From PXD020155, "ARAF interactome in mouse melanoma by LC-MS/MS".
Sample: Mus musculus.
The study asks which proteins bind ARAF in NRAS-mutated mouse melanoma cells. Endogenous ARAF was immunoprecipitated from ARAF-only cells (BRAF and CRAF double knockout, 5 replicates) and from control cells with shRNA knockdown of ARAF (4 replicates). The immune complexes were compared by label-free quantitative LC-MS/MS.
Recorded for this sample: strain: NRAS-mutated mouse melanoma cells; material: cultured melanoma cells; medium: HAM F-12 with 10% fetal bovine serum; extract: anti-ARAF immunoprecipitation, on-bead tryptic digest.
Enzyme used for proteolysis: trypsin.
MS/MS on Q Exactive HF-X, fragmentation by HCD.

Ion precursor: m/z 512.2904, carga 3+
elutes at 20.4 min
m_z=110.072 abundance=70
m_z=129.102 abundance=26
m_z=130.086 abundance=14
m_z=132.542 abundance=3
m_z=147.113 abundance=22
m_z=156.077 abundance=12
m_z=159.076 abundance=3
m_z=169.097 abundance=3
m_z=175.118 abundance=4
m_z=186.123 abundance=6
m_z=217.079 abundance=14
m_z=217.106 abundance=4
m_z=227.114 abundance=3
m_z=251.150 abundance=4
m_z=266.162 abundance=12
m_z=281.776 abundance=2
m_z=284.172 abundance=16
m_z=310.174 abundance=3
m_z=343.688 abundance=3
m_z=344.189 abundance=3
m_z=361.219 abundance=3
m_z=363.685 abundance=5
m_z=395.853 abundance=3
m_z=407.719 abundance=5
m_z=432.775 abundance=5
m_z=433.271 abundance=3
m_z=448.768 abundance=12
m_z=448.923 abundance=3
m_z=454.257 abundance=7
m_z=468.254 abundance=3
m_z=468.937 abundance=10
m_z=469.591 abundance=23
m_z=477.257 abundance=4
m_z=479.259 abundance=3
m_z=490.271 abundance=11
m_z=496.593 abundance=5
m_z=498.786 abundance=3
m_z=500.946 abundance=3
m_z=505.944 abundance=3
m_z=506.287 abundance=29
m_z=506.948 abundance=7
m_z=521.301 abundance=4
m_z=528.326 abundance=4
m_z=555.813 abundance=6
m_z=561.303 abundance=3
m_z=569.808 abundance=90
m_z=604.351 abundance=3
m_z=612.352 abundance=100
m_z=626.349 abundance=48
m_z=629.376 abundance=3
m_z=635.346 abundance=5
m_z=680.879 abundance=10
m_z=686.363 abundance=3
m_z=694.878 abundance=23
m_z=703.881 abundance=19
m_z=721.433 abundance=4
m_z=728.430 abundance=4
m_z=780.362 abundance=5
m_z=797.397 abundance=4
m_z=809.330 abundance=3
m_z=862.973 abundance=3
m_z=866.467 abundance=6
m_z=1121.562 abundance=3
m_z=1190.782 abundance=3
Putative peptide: SRTNARGAPLNIHK
Estimated probability: 90%
Alternative assignments: none found
Theoretical neutral mass: 1533.8488 Da
Share of listed intensity explained: 53%
Cleavages seen: 5 of 13
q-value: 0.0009
Precursor neutral mass: 1533.849 Da
Order not shown by the fragments: S1-R6, G7-A8, P9-N11
Peak annotations:
m_z=110.072 abundance=70 id=imm. H
m_z=129.102 abundance=26 id=y1-H2O
m_z=130.086 abundance=14 id=y1-NH3
m_z=132.542 abundance=3 id=none
m_z=147.113 abundance=22 id=y1
m_z=156.077 abundance=12 id=none
m_z=159.076 abundance=3 id=none
m_z=169.097 abundance=3 id=int. AP
m_z=175.118 abundance=4 id=none
m_z=186.123 abundance=6 id=none
m_z=217.079 abundance=14 id=none
m_z=217.106 abundance=4 id=none
m_z=227.114 abundance=3 id=b2-NH3
m_z=251.150 abundance=4 id=int. IH
m_z=266.162 abundance=12 id=y2-H2O
m_z=281.776 abundance=2 id=none
m_z=284.172 abundance=16 id=y2
m_z=310.174 abundance=3 id=none
m_z=343.688 abundance=3 id=b6^2
m_z=344.189 abundance=3 id=none
m_z=361.219 abundance=3 id=y6^2
m_z=363.685 abundance=5 id=b7-NH3^2
m_z=395.853 abundance=3 id=none
m_z=407.719 abundance=5 id=b8^2
m_z=432.775 abundance=5 id=none
m_z=433.271 abundance=3 id=none
m_z=448.768 abundance=12 id=none
m_z=448.923 abundance=3 id=none
m_z=454.257 abundance=7 id=none
m_z=468.254 abundance=3 id=none
m_z=468.937 abundance=10 id=none
m_z=469.591 abundance=23 id=none
m_z=477.257 abundance=4 id=none
m_z=479.259 abundance=3 id=none
m_z=490.271 abundance=11 id=none
m_z=496.593 abundance=5 id=none
m_z=498.786 abundance=3 id=none
m_z=500.946 abundance=3 id=none
m_z=505.944 abundance=3 id=none
m_z=506.287 abundance=29 id=precursor-H2O^3
m_z=506.948 abundance=7 id=none
m_z=521.301 abundance=4 id=none
m_z=528.326 abundance=4 id=none
m_z=555.813 abundance=6 id=none
m_z=561.303 abundance=3 id=none
m_z=569.808 abundance=90 id=b11^2
m_z=604.351 abundance=3 id=none
m_z=612.352 abundance=100 id=none
m_z=626.349 abundance=48 id=b12^2
m_z=629.376 abundance=3 id=none
m_z=635.346 abundance=5 id=none
m_z=680.879 abundance=10 id=none
m_z=686.363 abundance=3 id=b6
m_z=694.878 abundance=23 id=b13^2
m_z=703.881 abundance=19 id=none
m_z=721.433 abundance=4 id=y6
m_z=728.430 abundance=4 id=none
m_z=780.362 abundance=5 id=none
m_z=797.397 abundance=4 id=b8-NH3
m_z=809.330 abundance=3 id=none
m_z=862.973 abundance=3 id=none
m_z=866.467 abundance=6 id=none
m_z=1121.562 abundance=3 id=none
m_z=1190.782 abundance=3 id=none